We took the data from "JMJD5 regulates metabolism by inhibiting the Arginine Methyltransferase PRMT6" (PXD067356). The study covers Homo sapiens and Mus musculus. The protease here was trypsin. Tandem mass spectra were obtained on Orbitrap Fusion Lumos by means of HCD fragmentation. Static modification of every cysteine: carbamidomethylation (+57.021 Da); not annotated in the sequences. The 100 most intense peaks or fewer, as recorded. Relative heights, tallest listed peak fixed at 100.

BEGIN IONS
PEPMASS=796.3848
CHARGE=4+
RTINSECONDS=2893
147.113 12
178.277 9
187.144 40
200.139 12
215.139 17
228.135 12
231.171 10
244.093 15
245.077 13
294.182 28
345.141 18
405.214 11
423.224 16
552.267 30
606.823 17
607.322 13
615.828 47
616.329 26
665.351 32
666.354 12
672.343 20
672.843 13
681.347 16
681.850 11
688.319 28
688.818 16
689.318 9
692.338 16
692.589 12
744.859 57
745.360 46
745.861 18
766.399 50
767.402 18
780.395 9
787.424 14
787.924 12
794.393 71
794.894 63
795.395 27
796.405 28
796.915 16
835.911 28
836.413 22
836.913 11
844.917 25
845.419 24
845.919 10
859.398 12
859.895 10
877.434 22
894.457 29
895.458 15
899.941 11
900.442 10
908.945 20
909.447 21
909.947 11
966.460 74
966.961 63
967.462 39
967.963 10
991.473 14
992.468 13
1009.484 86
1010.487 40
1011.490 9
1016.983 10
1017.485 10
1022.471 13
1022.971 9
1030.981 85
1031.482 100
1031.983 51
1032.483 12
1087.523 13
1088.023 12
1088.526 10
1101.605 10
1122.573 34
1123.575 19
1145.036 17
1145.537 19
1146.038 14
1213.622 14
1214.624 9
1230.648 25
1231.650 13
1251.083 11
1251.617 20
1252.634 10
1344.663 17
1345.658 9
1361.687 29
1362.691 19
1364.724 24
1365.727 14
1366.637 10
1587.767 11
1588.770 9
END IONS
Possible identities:
1. TIMQLCHDRGYLVTQDELDQTLEEFK (confidence 0.99)
Mods: only the fixed ones
Mass error: +1.3 ppm
Backbone bonds with an ion: 16 of 25
Explained peaks:
  147.113 y1
  294.182 y2
  423.224 y3
  552.267 y4
  665.351 y5
  766.399 y6
  894.457 y7
  1009.484 y8
  1122.573 y9
  1251.617 y10
  1366.637 y11
  215.139 b2
  688.319 b11(2+)
  744.859 b12(2+)
  1587.767 b13
  794.393 b13(2+)
  844.917 b14(2+)
  908.945 b15(2+)
  966.460 b16(2+)
  1030.981 b17(2+)
  1087.523 b18(2+)
  1145.036 b19(2+)
  405.214 y3-H2O
  877.434 y7-NH3
  991.473 y8-H2O
  835.911 b14-H2O(2+)
  899.941 b15-H2O(2+)
  1022.471 b17-NH3(2+)
  187.144 a2
  244.093 internal QD
  245.077 internal DE
  345.141 internal TQD
  666.354 y5 13C
  688.818 b11(2+) 13C
  689.318 b11(2+) 13C2
  745.360 b12(2+) 13C
  745.861 b12(2+) 13C2
  767.402 y6 13C
  794.894 b13(2+) 13C
  795.395 b13(2+) 13C2
  836.413 b14-H2O(2+) 13C
  836.913 b14-H2O(2+) 13C2
  845.419 b14(2+) 13C
  845.919 b14(2+) 13C2
  895.458 y7 13C
  900.442 b15-H2O(2+) 13C
  909.447 b15(2+) 13C
  909.947 b15(2+) 13C2
  966.961 b16(2+) 13C
  967.462 b16(2+) 13C2
  967.963 b16(2+) 13C3
  992.468 y8-H2O 13C
  1010.487 y8 13C
  1011.490 y8 13C2
  1022.971 b17-NH3(2+) 13C
  1031.482 b17(2+) 13C
  1031.983 b17(2+) 13C2
  1032.483 b17(2+) 13C3
  1088.023 b18(2+) 13C
  1088.526 b18(2+) 13C2
  1123.575 y9 13C
  1145.537 b19(2+) 13C
  1146.038 b19(2+) 13C2
  1588.770 b13 13C
Another precursor seems to contribute: QVIEYARQLEMIV, charge 2, m/z 796.43; its peaks: b2 228.135, y2 231.171, b9 1101.605, b10 1230.648, b11 1361.687, y11 1364.724